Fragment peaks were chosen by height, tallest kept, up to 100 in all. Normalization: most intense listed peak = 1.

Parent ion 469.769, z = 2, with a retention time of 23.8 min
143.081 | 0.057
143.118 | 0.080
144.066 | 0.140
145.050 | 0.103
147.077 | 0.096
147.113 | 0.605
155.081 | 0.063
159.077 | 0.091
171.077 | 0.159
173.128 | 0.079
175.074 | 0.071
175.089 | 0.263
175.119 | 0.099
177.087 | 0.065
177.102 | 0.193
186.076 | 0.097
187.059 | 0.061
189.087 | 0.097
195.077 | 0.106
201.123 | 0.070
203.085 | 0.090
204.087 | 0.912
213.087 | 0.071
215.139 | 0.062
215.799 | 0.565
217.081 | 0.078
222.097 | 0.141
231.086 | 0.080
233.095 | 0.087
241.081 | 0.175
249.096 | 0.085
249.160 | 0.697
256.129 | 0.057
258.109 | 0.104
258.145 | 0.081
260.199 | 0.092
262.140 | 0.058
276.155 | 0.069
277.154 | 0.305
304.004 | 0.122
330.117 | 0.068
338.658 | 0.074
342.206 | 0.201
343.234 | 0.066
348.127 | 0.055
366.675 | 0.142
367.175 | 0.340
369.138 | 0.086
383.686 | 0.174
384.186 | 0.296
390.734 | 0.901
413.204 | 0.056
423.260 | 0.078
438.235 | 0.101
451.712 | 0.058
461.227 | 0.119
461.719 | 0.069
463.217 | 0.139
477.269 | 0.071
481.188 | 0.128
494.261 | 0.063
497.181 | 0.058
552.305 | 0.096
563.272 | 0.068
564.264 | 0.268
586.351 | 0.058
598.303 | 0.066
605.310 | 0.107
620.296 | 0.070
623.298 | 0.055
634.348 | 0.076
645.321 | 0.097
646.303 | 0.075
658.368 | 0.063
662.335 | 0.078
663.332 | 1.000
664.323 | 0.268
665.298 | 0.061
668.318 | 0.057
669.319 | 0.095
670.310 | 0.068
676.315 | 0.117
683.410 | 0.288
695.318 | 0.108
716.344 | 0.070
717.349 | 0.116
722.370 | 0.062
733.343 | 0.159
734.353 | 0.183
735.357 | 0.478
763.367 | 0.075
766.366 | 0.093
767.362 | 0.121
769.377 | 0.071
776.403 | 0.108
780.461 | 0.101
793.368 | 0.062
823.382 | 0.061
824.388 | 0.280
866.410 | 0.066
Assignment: SAPPTAAPVK 95%
Modifications: none
Molecular formula: C42H71N11O13
Calculated monoisotopic mass: 937.5233 Da
Bond coverage: 5 of 9
Protein match: Calpastatin (CAST, A0A3Q1LI46)
Organism: Bos taurus
Neutral mass: 937.523 Da
Cleavage: one end was not made by the enzyme
Stretches of unproven order: S1-A2, T5-A7, P8-V9
Fragment ions:
* 147.113 = y1 +K
* 343.234 = y3 +PV
* 586.351 = y6 +TAA
* 683.410 = y7 +P
* 342.206 = y7(2+)
* 780.461 = y8 +P
* 390.734 = y8(2+)
* 159.077 = b2 +SA
* 256.129 = b3 +P

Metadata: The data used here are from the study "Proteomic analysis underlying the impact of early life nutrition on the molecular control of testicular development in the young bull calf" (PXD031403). This one is from Bos taurus. The sample: material: testes parenchyma. Digestion protease: trypsin. Mass spectrometer: Q Exactive. Fragmentation method: HCD.